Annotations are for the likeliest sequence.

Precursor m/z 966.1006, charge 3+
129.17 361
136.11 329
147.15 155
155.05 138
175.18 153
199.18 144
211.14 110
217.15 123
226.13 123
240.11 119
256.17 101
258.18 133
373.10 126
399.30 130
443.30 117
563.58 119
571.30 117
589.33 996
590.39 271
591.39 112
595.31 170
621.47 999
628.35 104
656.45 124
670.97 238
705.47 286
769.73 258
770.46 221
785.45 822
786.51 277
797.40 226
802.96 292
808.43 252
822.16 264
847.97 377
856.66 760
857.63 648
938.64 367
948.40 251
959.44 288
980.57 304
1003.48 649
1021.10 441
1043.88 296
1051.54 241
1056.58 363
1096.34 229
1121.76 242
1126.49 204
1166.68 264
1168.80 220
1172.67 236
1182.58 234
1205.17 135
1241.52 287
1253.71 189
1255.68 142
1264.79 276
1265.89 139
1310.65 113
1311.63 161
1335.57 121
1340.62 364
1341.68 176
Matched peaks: 147.15 [y(1)], 589.33 [y(5)], 785.45 [y(7)], 856.66 [y(8)], 1003.48 [y(9)], 1166.68 [y(10)], 595.31 [b(4)], 797.40 [b(6)], 399.30 [b(6)(2+)], 1126.49 [b(9)], 1241.52 [b(10)], 621.47 [b(10)(2+)], 1021.10 [b(17)(2+)], 1056.58 [b(18)(2+)], 571.30 [y(5)-H2O], 705.47 [b(12)-H2O(2+)], 938.64 [b(16)-H2O(2+)], 129.17 [a(1) or y(1)-H2O], 670.97 [y(12)(2+) or b(11)(2+)], 1253.71 [y(11) or b(22)(2+)], 1340.62 [y(12) or b(11)], 136.11 [imm Y], 590.39 [y(5) M+1], 786.51 [y(7) M+1]
Candidates, best first:
1. RHWDSDLTDDVSESSYFAPVPTEDK (very high, 99%)
Modified residues: none; Elemental formula: C126H182N32O47; Intensity explained: 54%; Bonds covered: 10 of 24; Source protein: Anillin (Anln, Q8K298); Location: 153-177; Taxon: Mus musculus

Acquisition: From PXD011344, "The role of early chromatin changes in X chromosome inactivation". In terms of species, the sample is from Mus musculus. Sample conditions: strain: TX1072 female embryonic stem cell line or derived clone; material: embryonic stem cell nuclear extract; extract: anti-FLAG immunoprecipitation, on-bead digest. enzyme=trypsin. How were the spectra acquired? On Orbitrap Fusion, using HCD. Fragments were measured at unit resolution, so match them within 0.5 m/z.